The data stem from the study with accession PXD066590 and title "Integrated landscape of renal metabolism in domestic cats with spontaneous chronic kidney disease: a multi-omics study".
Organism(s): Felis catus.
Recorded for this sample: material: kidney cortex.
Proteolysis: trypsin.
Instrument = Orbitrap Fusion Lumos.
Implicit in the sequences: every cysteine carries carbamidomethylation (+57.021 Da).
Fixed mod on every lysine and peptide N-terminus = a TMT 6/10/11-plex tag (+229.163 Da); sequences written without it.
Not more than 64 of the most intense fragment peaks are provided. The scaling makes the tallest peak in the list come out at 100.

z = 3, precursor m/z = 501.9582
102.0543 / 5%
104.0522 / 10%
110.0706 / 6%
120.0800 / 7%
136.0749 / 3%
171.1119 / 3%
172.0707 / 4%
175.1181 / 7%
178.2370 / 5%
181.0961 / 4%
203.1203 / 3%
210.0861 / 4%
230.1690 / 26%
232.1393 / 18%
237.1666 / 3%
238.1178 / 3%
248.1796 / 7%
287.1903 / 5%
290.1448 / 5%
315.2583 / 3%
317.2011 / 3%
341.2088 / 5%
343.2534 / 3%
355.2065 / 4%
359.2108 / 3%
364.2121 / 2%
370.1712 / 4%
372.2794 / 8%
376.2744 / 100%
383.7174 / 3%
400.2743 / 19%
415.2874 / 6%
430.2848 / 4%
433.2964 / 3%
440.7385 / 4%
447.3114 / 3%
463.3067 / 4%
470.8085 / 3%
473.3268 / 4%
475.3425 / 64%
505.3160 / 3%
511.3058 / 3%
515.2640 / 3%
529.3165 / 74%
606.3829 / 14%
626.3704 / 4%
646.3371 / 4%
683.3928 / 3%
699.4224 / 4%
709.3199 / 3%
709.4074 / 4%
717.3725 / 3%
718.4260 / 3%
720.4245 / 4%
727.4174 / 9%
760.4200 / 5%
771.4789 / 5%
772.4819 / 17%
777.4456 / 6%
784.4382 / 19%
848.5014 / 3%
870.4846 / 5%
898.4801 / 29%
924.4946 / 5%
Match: GIEPTGNMVK
Assignment confidence: 0.99
Other candidates: none found
Modified residues: only the fixed ones | Formula: C60[13C]8H116N14[15N]2O19S | Mass error: -0.3 ppm | Bond coverage: 9 of 9 | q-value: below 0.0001 | Observed mass: 1502.853 Da | Order taken from the database: none
Peak labels: 376.2744 (y1); 529.3165 (b3); 475.3425 (y2); 898.4801 (b7); 230.1690 (cleaved tag); 784.4382 (b6); 400.2743 (b2); 606.3829 (y3); 104.0522 (M immonium); 727.4174 (b5); 372.2794 (a2); 777.4456 (y5); 760.4200 (y5-NH3); 287.1903 (b1); 870.4846 (a7); 102.0543 (E immonium); 720.4245 (y4); 699.4224 (a5); 709.4074 (b5-H2O); 370.1712 (internal PTGN); 626.3704 (b4); 172.0707 (internal GN); 511.3058 (b3-H2O)